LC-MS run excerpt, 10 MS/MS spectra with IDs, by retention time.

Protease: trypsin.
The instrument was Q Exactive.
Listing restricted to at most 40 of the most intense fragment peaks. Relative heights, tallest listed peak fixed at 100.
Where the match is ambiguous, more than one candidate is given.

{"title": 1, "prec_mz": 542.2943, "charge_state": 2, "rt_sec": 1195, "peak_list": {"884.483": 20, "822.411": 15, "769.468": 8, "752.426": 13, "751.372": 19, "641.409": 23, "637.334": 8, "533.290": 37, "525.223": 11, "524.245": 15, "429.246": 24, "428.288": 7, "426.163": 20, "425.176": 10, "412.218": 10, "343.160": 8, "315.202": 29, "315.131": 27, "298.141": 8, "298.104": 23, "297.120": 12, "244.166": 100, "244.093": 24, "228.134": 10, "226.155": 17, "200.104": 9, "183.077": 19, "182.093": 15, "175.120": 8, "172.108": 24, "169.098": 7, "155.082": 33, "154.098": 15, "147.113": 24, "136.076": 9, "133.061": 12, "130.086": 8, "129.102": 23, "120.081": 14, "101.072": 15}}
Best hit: QADQVLNAPK
Confidence in the match: confident, 99%
Intensity explained: 80% | Backbone bonds with an ion: 6 of 9 | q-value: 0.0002 | Precursor neutral mass: 1082.574 Da | Order not shown by the fragments: Q1-A2, Q4-L6
Fragment matches:
* 147.113 = y1 +K
* 244.166 = y2 +P
* 315.202 = y3 +A
* 429.246 = y4 +N
* 884.483 = y8
* 200.104 = b2 +QA
* 315.131 = b3 +D
* 129.102 = y1-H2O
* 130.086 = y1-NH3
* 226.155 = y2-H2O
* 412.218 = y4-NH3
* 752.426 = y7-NH3
* 182.093 = b2-H2O
* 183.077 = b2-NH3
* 297.120 = b3-H2O
* 298.104 = b3-NH3
* 425.176 = b4-H2O
* 426.163 = b4-NH3
* 524.245 = b5-H2O
* 637.334 = b6-H2O
* 751.372 = b7-H2O
* 822.411 = b8-H2O
* 101.072 = a1
* 172.108 = a2
* 533.290 = parent-H2O^2
* 169.098 = int. AP
* 228.134 = int. QV
* 244.093 = int. DQ
* 343.160 = int. DQV

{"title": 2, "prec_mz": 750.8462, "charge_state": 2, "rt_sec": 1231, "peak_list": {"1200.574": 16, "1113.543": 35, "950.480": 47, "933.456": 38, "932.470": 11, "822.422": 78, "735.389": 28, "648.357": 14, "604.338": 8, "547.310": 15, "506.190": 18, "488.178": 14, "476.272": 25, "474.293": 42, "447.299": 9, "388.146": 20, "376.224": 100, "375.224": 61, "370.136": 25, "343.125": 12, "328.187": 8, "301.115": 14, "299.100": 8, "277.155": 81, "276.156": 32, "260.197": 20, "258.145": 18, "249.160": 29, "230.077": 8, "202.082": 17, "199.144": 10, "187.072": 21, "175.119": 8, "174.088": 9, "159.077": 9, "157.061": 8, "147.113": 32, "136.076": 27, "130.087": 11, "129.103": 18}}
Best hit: ADNSYQSSTASELK
Confidence in the match: confident, 99%
Intensity explained: 53% | Backbone bonds with an ion: 11 of 13 | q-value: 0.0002 | Precursor neutral mass: 1499.678 Da | Order not shown by the fragments: A1-D2, S11-E12
Fragment matches:
* 147.113 = y1 +K
* 260.197 = y2 +L
* 476.272 = y4 +SE
* 547.310 = y5 +A
* 648.357 = y6 +T
* 735.389 = y7 +S
* 822.422 = y8 +S
* 950.480 = y9 +Q
* 1113.543 = y10 +Y
* 1200.574 = y11 +S
* 187.072 = b2 +AD
* 301.115 = b3 +N
* 388.146 = b4 +S
* 129.103 = y1-H2O
* 130.087 = y1-NH3
* 932.470 = y9-H2O
* 933.456 = y9-NH3
* 370.136 = b4-H2O
* 159.077 = a2
* 174.088 = int. NS-CO
* 202.082 = int. NS
* 230.077 = int. DN
* 136.076 = immonium Y

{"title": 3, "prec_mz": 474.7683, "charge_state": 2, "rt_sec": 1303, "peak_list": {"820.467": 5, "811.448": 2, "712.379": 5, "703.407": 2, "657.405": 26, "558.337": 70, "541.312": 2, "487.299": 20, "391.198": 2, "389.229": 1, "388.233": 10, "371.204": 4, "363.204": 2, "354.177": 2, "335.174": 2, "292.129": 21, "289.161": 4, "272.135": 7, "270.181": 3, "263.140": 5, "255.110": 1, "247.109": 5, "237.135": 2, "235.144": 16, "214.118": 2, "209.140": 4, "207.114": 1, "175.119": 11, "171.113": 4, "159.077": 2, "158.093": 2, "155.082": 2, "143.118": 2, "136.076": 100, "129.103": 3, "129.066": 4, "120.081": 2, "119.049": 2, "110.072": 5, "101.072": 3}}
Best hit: GAYVAVVNR
Confidence in the match: confident, 99%
Intensity explained: 88% | Backbone bonds with an ion: 7 of 8 | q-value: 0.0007 | Precursor neutral mass: 947.522 Da | Order not shown by the fragments: G1-A2
Fragment matches:
* 175.119 = y1 +R
* 289.161 = y2 +N
* 388.233 = y3 +V
* 487.299 = y4 +V
* 558.337 = y5 +A
* 657.405 = y6 +V
* 820.467 = y7 +Y
* 129.066 = b2 +GA
* 292.129 = b3 +Y
* 391.198 = b4 +V
* 158.093 = y1-NH3
* 272.135 = y2-NH3
* 371.204 = y3-NH3
* 541.312 = y5-NH3
* 101.072 = a2
* 363.204 = a4
* 143.118 = int. VA-CO
* 171.113 = int. VA
* 214.118 = int. VN
* 235.144 = int. YV-CO
* 263.140 = int. YV
* 270.181 = int. VAV
* 136.076 = immonium Y

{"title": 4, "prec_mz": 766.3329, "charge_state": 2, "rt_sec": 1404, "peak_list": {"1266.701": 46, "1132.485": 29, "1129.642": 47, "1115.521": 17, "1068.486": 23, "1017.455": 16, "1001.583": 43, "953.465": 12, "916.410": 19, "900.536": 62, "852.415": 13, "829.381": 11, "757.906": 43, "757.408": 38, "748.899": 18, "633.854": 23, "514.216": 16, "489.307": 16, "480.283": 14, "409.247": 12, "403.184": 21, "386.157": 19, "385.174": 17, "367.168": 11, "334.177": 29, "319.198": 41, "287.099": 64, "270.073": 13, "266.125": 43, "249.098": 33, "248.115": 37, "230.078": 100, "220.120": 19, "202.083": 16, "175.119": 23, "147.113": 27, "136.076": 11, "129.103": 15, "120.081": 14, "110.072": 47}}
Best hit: NDGLDTSSM[+15.9949]DAYVK
Confidence in the match: confident, 99%
Intensity explained: 38% | Backbone bonds with an ion: 9 of 13 | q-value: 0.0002 | Precursor neutral mass: 1530.651 Da | Order not shown by the fragments: N1-D2, S8-D10, Y12-V13
Fragment matches:
* 147.113 = y1 +K
* 409.247 = y3 +YV
* 480.283 = y4 +A
* 829.381 = y7 +SM[+15.9949]D
* 916.410 = y8 +S
* 1017.455 = y9 +T
* 1132.485 = y10 +D
* 230.078 = b2 +ND
* 287.099 = b3 +G
* 129.103 = y1-H2O
* 852.415 = y8-CH4SO
* 953.465 = y9-CH4SO
* 1068.486 = y10-CH4SO
* 270.073 = b3-NH3
* 202.083 = a2
* 334.177 = int. AYV
* 136.076 = immonium Y
Probably co-isolated: QHHQTPVIMLTAR (2+), giving y1 175.119, b2 266.125, b3 403.184, y8 900.536, y9 1001.583, y10 1129.642, y11 1266.701

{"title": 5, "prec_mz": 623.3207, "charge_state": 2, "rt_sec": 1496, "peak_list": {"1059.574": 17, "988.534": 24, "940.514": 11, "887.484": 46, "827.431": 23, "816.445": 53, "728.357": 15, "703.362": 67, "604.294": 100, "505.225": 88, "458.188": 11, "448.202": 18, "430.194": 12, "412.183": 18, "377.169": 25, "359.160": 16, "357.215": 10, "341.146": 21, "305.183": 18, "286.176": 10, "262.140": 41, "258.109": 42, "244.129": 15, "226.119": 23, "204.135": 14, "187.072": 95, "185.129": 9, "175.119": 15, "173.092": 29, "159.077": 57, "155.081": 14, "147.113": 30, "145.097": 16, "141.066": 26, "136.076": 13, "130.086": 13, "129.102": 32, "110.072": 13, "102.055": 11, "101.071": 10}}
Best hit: GEATALVVGADDK
Confidence in the match: confident, 99%
Intensity explained: 83% | Backbone bonds with an ion: 11 of 12 | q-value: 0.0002 | Precursor neutral mass: 1244.627 Da | Order not shown by the fragments: G1-E2
Fragment matches:
* 147.113 = y1 +K
* 262.140 = y2 +D
* 377.169 = y3 +D
* 448.202 = y4 +A
* 505.225 = y5 +G
* 604.294 = y6 +V
* 703.362 = y7 +V
* 816.445 = y8 +L
* 887.484 = y9 +A
* 988.534 = y10 +T
* 1059.574 = y11 +A
* 187.072 = b2 +GE
* 258.109 = b3 +A
* 359.160 = b4 +T
* 430.194 = b5 +A
* 129.102 = y1-H2O
* 130.086 = y1-NH3
* 244.129 = y2-H2O
* 341.146 = b4-H2O
* 412.183 = b5-H2O
* 159.077 = a2
* 145.097 = int. AT-CO
* 155.081 = int. AT-H2O
* 173.092 = int. AT
* 185.129 = int. AL
* 286.176 = int. TAL
* 357.215 = int. ATAL
* 102.055 = immonium E

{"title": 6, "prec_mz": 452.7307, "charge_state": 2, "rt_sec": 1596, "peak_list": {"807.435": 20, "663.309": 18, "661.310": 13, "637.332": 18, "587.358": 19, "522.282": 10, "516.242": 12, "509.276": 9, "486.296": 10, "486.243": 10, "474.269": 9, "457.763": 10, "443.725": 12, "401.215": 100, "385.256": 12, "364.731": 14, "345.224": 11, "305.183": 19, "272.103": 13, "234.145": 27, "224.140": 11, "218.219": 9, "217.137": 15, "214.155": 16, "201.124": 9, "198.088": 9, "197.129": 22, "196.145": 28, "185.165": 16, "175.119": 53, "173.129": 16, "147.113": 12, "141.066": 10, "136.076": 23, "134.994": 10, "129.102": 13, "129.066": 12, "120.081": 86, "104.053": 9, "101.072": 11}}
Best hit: QLFDPER
Confidence in the match: fairly confident, 95%
Intensity explained: 44% | Backbone bonds with an ion: 4 of 6 | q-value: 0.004 | Precursor neutral mass: 903.447 Da | Order not shown by the fragments: Q1-L2, P5-E6
Fragment matches:
* 175.119 = y1 +R
* 401.215 = y3 +PE
* 516.242 = y4 +D
* 663.309 = y5 +F
* 224.140 = b2-H2O
* 486.243 = b4-H2O
* 101.072 = a1
* 214.155 = a2
* 443.725 = parent-H2O^2
* 120.081 = immonium F

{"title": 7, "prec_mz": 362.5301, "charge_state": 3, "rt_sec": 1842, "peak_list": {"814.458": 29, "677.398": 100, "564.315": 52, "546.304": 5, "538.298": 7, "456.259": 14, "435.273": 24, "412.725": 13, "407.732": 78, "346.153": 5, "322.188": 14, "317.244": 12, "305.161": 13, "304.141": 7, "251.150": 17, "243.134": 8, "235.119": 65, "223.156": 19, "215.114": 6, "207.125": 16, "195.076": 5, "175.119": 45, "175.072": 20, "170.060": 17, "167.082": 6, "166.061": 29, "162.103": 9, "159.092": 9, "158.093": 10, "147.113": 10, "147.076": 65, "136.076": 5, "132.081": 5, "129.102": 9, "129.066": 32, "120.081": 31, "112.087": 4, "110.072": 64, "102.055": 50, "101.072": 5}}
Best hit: SSPHLELFR
Confidence in the match: confident, 99%
Intensity explained: 80% | Backbone bonds with an ion: 7 of 8 | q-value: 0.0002 | Precursor neutral mass: 1084.568 Da | Order not shown by the fragments: none
Fragment matches:
* 175.119 = y1 +R
* 322.188 = y2 +F
* 435.273 = y3 +L
* 564.315 = y4 +E
* 677.398 = y5 +L
* 814.458 = y6 +H
* 407.732 = y6^2
* 456.259 = y7^2 +P
* 175.072 = b2 +SS
* 158.093 = y1-NH3
* 305.161 = y2-NH3
* 546.304 = y4-H2O
* 147.076 = a2
* 207.125 = int. PH-CO
* 223.156 = int. HL-CO
* 235.119 = int. PH
* 243.134 = int. LE
* 251.150 = int. HL
* 102.055 = immonium E
* 110.072 = immonium H
* 112.087 = immonium R-NH3
* 120.081 = immonium F

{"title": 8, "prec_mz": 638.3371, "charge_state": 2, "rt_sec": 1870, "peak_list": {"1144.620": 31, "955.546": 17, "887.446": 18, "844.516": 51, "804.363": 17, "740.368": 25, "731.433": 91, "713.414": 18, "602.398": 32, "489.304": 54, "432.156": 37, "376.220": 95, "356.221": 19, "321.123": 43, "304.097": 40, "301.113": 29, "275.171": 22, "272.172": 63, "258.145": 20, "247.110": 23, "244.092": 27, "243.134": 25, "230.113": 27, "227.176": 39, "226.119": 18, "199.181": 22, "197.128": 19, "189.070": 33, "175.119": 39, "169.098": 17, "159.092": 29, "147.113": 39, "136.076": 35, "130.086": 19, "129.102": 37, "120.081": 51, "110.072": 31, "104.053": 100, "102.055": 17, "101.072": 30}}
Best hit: MGDQIEIITQK
Confidence in the match: confident, 99%
Intensity explained: 67% | Backbone bonds with an ion: 9 of 10 | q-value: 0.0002 | Precursor neutral mass: 1274.660 Da | Order not shown by the fragments: E6-I7
Fragment matches:
* 147.113 = y1 +K
* 275.171 = y2 +Q
* 376.220 = y3 +T
* 489.304 = y4 +I
* 731.433 = y6 +EI
* 844.516 = y7 +I
* 1144.620 = y10 +GDQ
* 189.070 = b2 +MG
* 304.097 = b3 +D
* 432.156 = b4 +Q
* 129.102 = y1-H2O
* 130.086 = y1-NH3
* 258.145 = y2-NH3
* 713.414 = y6-H2O
* 955.546 = y8-NH3
* 199.181 = int. II-CO
* 227.176 = int. II
* 230.113 = int. TQ
* 243.134 = int. IE
* 244.092 = int. DQ
* 301.113 = int. GDQ
* 356.221 = int. IEI
* 101.072 = immonium Q
* 102.055 = immonium E
* 104.053 = immonium M

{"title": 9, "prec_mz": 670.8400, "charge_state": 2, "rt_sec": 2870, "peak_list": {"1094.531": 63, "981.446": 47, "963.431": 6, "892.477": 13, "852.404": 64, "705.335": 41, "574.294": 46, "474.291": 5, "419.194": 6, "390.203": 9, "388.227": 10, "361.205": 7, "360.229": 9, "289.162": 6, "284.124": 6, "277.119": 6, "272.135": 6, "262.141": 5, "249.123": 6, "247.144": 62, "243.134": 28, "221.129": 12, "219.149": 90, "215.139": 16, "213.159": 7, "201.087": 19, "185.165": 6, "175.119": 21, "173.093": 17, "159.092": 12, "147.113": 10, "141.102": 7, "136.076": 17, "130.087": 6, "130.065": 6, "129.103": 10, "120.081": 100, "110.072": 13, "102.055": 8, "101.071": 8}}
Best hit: FVLEFMGEVNR
Confidence in the match: confident, 99%
Intensity explained: 79% | Backbone bonds with an ion: 8 of 10 | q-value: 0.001 | Precursor neutral mass: 1339.665 Da | Order not shown by the fragments: F1-V2, G7-E8
Fragment matches:
* 175.119 = y1 +R
* 289.162 = y2 +N
* 388.227 = y3 +V
* 574.294 = y5 +GE
* 705.335 = y6 +M
* 852.404 = y7 +F
* 981.446 = y8 +E
* 1094.531 = y9 +L
* 247.144 = b2 +FV
* 360.229 = b3 +L
* 272.135 = y2-NH3
* 963.431 = y8-H2O
* 219.149 = a2
* 185.165 = int. VL-CO
* 213.159 = int. VL
* 215.139 = int. LE-CO
* 243.134 = int. LE
* 249.123 = int. EF-CO
* 277.119 = int. EF
* 390.203 = int. LEF
* 102.055 = immonium E
* 120.081 = immonium F

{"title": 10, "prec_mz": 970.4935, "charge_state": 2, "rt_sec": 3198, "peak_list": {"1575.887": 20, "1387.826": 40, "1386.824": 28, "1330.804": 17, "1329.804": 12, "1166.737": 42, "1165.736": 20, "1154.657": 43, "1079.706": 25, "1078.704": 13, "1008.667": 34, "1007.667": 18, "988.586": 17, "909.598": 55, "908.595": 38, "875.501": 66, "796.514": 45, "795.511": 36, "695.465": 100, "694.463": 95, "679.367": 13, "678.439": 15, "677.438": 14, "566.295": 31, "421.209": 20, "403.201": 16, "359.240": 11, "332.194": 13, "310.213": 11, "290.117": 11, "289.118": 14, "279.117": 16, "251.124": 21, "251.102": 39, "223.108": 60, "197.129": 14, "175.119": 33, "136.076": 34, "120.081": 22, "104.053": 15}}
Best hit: MFSNTEELLPVISFNAK
Confidence in the match: fairly confident, 90%
Intensity explained: 17% | Backbone bonds with an ion: 5 of 16 | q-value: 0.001 | Precursor neutral mass: 1938.972 Da | Order not shown by the fragments: M1-F2, S3-L8, P10-I12, S13-F14, N15-K17
Fragment matches:
* 332.194 = y3 +NAK
* 566.295 = y5 +SF
* 875.501 = y8 +PVI
* 988.586 = y9 +L
* 279.117 = b2 +MF
* 251.124 = a2
* 104.053 = immonium M
* 120.081 = immonium F
Probably co-isolated: SYIGMGYSAVLTPPVILR (2+), giving y1 175.119, b2 251.102, b4 421.209, y6 694.463, y7 795.511, y8 908.595, y9 1007.667, y10 1078.704, y11 1165.736